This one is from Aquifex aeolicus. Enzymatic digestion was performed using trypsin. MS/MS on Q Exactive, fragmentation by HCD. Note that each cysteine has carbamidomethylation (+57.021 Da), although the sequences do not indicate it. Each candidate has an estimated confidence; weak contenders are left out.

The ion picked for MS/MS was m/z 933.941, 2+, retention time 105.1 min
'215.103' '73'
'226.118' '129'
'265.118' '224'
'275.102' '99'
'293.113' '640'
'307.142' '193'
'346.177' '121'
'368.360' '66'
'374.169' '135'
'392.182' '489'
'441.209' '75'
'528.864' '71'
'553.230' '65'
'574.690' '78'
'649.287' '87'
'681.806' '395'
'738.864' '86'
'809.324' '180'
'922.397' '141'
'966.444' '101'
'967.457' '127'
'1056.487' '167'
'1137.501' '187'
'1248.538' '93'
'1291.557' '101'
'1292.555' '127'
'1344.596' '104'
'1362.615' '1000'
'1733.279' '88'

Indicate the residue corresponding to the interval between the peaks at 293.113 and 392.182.
The spacing of 99.069 matches valine (V), whose residue mass is 99.068.

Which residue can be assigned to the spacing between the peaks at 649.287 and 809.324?
A gap of 160.037 fits cysteine (C) with carbamidomethylation, residue mass 160.031.

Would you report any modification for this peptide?
None to report.

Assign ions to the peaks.
307.142 (y2); 649.287 (y5); 809.324 (y6); 922.397 (y7); 1137.501 (y9); 1362.615 (y11); 681.806 (y11(2+)); 293.113 (b2); 392.182 (b3); 1248.538 (y10-NH3); 1344.596 (y11-H2O); 275.102 (b2-H2O); 374.169 (b3-H2O); 265.118 (a2); 226.118 (internal PQ); 441.209 (internal PQNT)

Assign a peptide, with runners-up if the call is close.
EYVLPQNTLCVQDCK
Confidence: near certain

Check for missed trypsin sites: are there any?
There are none.

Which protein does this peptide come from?
Uncharacterized protein aq_678 (aq_678, O66906), residues 22 to 36.

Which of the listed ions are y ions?
y2, y5, y6, y7, y9 and y11.